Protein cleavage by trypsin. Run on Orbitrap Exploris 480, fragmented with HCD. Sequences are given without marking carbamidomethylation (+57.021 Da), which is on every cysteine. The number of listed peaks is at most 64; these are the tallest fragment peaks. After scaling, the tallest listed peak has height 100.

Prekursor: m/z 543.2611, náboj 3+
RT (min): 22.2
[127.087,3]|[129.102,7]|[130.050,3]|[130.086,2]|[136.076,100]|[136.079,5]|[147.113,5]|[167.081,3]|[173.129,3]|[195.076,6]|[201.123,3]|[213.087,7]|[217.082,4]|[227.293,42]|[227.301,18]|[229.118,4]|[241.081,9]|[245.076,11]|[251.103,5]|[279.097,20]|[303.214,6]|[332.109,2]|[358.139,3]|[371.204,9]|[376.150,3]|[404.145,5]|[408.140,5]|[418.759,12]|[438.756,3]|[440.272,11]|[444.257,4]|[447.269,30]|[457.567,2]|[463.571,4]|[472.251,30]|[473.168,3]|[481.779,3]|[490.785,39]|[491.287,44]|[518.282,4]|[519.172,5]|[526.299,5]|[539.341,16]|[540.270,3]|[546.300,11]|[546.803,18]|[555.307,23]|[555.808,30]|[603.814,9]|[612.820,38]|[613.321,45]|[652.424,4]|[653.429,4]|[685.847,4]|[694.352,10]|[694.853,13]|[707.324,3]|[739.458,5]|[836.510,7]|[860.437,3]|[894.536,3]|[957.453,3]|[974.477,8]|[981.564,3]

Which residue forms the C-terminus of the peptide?
K, that is, lysine.

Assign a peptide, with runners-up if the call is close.
* (-17.03)-QEYDESGPSIVHRK	high, 99%

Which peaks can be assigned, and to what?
{"129.10": "y1-H2O", "130.09": "y1-NH3", "136.08": "immonium Y", "147.11": "y1", "173.13": "internal SI-CO", "201.12": "internal SI", "213.09": "a2", "217.08": "internal ES", "241.08": "b2", "245.08": "internal DE", "251.10": "internal YD-CO", "279.10": "internal YD", "303.21": "y2", "332.11": "internal DES", "376.15": "a3", "404.15": "b3", "408.14": "internal EYD", "418.76": "y7^2", "438.76": "y8-NH3^2", "440.27": "y3", "447.27": "y8^2", "481.78": "y9-H2O^2", "490.79": "y9^2", "491.29": "y9^2 iso1", "519.17": "b4", "539.34": "y4", "546.30": "y10-H2O^2", "555.31": "y10^2", "555.81": "y10^2 iso1", "603.81": "y11-H2O^2", "612.82": "y11^2", "613.32": "y11^2 iso1", "652.42": "y5", "694.35": "y12^2", "694.85": "y12^2 iso1", "739.46": "y6", "836.51": "y7"}

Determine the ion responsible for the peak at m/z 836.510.
m/z 836.510 is y7: the last 7 residues (PSIVHRK), charge 1+.

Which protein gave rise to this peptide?
Actin, cytoplasmic 2 (ACTG1, P63261), residues 360 to 373; the same sequence is also encoded elsewhere (other genes: 6).